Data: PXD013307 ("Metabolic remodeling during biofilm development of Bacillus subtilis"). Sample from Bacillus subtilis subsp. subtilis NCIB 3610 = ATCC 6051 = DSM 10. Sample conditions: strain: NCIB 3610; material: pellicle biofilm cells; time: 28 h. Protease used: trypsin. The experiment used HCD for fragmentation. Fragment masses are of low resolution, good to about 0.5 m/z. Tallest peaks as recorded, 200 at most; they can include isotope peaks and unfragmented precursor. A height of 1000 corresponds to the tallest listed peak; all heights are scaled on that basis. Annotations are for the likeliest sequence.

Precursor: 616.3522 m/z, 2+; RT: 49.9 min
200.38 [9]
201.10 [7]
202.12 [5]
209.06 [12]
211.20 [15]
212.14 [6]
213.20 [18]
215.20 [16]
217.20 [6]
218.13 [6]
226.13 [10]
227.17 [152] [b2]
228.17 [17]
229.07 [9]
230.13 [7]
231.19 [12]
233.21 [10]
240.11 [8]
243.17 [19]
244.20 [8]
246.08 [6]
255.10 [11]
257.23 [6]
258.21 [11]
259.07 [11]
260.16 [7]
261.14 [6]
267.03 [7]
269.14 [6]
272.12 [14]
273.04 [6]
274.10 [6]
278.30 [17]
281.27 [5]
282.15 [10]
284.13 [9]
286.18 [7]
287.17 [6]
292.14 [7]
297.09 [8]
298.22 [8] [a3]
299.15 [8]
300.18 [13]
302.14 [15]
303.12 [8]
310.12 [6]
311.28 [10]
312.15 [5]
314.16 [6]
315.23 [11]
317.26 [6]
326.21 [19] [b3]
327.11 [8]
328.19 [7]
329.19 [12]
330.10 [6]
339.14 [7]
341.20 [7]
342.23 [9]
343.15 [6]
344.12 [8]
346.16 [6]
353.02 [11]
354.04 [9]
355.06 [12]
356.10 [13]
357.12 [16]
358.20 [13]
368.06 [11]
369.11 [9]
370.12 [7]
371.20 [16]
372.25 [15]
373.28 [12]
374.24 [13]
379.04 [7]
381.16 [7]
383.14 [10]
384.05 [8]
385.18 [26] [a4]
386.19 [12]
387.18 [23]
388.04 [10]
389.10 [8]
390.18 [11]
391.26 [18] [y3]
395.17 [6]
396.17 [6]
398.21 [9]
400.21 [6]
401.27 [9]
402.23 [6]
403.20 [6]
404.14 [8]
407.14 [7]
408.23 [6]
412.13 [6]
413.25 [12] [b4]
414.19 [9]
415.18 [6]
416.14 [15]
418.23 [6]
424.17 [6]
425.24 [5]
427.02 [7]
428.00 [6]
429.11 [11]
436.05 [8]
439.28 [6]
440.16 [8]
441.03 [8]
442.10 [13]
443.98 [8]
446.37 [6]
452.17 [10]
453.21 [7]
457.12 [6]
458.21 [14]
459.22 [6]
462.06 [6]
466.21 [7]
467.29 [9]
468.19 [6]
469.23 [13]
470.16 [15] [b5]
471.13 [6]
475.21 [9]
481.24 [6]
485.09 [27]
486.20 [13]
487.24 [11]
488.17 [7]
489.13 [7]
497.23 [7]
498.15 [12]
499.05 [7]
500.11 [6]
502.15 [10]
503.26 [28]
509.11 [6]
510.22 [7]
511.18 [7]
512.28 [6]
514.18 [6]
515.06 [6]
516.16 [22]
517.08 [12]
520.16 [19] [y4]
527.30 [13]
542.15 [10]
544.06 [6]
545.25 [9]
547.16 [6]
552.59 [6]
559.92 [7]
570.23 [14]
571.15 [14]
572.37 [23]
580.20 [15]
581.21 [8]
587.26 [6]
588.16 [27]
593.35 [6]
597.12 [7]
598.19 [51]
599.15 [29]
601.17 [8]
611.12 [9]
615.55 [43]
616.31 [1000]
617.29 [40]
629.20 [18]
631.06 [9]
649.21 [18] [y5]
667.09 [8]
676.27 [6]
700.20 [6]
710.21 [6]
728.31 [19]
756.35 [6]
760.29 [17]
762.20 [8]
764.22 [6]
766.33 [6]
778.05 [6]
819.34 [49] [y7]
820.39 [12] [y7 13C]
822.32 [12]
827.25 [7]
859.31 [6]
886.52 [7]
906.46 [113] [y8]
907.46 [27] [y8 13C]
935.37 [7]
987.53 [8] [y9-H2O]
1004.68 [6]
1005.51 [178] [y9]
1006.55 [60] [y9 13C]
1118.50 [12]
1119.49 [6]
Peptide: IIVSGLEEIMK 99%
Formula: C55H98N12O17S; Precursor error: +0.4 ppm; Intensity explained: 21%; Bond coverage: 7 of 10; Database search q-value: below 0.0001; Source protein: Uncharacterized protein YyaT (yyaT, P37504)